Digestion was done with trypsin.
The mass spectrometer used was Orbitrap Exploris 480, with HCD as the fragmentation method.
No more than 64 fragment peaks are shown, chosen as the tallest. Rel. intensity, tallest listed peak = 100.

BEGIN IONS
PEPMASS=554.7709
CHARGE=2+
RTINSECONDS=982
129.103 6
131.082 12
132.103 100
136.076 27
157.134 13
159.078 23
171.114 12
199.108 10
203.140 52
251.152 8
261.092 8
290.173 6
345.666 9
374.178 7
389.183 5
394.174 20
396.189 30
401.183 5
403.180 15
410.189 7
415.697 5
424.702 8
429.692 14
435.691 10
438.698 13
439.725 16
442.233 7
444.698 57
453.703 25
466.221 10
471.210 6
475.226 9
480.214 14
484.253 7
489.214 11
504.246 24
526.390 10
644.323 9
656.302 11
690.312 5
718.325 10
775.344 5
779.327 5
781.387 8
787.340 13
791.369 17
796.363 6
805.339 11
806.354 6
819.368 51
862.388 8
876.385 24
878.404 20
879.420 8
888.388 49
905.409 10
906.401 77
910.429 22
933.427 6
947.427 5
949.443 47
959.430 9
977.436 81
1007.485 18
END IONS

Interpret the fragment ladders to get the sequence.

The uncharged mass of the precursor at m/z 554.7709 (2+) is 1107.527 Da.

y fragments, read from the C-terminus, starting with one water and one proton (19.018):
y1 132.103: +113.085 = L/I
y2 203.140: +71.037 = A
y3 290.173: +87.033 = S
y(n) 781.387: +491.214 = residues not identified by this step
y(n) 910.429: +129.042 = E
y(n) 1007.485: +97.056 = P
Step from the last y ion to MH+: 101.05 = T

b series, N-terminal residue first, counted from a proton (1.007):
b2 199.108: +198.101 = a mass that would fit P + T
b4 484.253: +285.145 = a mass that would fit E + R, or V + W
b6 656.302: +172.049 = a mass that would fit D + G
b7 819.368: +163.066 = Y
b8 906.401: +87.033 = S
b9 977.436: +71.035 = A
Remainder from the last b ion to MH+ minus water: 113.09 = L/I

b 484.253 plus y 781.387 differs from the neutral mass plus two protons by 156.10 = R

Result: TPER{172.049}YSAL, incomplete where a mass is shown. I and L are not distinguished.

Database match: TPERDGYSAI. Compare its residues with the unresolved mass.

172.049 = DG (calculated 172.048)
Whole peptide: calculated 1107.520 Da, measured 1107.527.

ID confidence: high, 99%
Explained peaks:
131.082 int. SA-28
132.103 y1
136.076 Imm-Y
159.078 int. SA
171.114 a2
199.108 b2
203.140 y2
290.173 y3
401.183 b7-18^2
410.189 b7^2
444.698 b8-18^2
453.703 b8^2
480.214 b9-18^2
484.253 b4
504.246 y9^2
656.302 b6
781.387 y7
791.369 a7
819.368 b7
878.404 a8
888.388 b8-18
906.401 b8
910.429 y8
949.443 a9
959.430 b9-18
977.436 b9
1007.485 y9